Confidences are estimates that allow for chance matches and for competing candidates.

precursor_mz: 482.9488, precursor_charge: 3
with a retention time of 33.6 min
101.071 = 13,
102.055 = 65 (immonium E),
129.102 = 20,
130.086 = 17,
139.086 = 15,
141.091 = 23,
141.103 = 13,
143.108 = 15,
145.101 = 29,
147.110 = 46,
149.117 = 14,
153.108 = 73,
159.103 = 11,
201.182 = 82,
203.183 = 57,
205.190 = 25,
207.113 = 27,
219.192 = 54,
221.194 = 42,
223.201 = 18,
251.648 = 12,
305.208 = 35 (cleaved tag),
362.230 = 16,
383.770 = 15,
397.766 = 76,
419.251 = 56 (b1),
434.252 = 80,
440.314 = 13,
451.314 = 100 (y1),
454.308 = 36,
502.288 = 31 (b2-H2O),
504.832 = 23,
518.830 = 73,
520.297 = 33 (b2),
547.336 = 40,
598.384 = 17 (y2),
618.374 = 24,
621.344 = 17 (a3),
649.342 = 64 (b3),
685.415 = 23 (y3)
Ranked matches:
* [iTRAQ8plex]-NTEISFK[iTRAQ8plex]	firm, 99%
Mods: an iTRAQ 8-plex tag on the N-terminus and an iTRAQ 8-plex tag on K7
Elemental formula: C51[13C]14H107N15[15N]2O19
Calculated mass: 1445.8340 Da
Error: -6.5 ppm
Bonds covered: 6 of 6
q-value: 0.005
Observed mass: 1445.825 Da

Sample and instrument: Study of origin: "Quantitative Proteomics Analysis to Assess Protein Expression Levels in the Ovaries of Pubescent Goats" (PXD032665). Species of origin: Capra hircus. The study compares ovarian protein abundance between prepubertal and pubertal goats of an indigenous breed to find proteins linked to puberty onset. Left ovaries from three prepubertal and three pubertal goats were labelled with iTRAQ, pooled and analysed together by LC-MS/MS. Conditions of this sample: strain: Anhui white goat; material: ovary; itraq mix: prepubertal and pubertal ovaries. Digestion: trypsin. Instrument for these spectra: Q Exactive HF.